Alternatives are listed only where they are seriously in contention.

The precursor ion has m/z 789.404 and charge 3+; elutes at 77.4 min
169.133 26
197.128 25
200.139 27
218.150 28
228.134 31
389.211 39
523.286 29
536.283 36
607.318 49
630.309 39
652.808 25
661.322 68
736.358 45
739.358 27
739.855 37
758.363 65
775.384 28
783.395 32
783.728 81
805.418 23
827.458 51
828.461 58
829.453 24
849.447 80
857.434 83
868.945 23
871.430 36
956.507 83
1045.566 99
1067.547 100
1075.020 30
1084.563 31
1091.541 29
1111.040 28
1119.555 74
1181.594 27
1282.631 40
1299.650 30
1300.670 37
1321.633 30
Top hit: unidentified

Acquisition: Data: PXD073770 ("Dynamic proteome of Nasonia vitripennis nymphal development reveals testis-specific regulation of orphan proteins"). The sample was sourced from Nasonia vitripennis. The protein sample was treated with trypsin for digestion. Spectra were acquired on Q Exactive HF.